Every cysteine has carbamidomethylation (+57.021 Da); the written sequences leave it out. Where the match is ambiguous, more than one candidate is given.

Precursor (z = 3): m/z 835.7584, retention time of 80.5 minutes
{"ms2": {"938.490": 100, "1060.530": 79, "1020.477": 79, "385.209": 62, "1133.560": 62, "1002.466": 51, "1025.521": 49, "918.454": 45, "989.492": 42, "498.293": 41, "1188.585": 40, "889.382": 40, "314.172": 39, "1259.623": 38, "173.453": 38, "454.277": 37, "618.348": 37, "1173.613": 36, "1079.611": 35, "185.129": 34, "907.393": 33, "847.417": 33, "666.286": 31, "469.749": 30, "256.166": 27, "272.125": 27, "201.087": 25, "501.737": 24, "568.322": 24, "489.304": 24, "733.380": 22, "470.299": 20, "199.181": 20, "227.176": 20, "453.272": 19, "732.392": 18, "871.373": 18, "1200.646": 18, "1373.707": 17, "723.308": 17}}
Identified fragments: [(454.277, "y4"), (568.322, "y5"), (938.490, "y8"), (469.749, "y8^2+"), (1025.521, "y9"), (1188.585, "y10"), (1259.623, "y11"), (201.087, "b2"), (666.286, "b6"), (723.308, "b7"), (907.393, "b9"), (1020.477, "b10"), (1133.560, "b11"), (889.382, "b9-H2O"), (1002.466, "b10-H2O"), (501.737, "b10-H2O^2+"), (185.129, "int. IA"), (199.181, "int. II-CO"), (227.176, "int. II"), (272.125, "int. AEA")]
Best match: EAEAHQGPSIIIAYSPCINHGIK
Conf.: confident
Modified residues: only the fixed ones
Theoretical neutral mass: 2504.2482 Da
Precursor mass error: +2.1 ppm
Bond coverage: 12 of 22
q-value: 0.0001

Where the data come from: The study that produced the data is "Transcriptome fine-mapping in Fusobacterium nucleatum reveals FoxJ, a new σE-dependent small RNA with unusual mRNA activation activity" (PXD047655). Taxon: Fusobacterium nucleatum subsp. nucleatum ATCC 23726. The peptides come from proteins digested with trypsin. Acquisition: HCD on Orbitrap Fusion.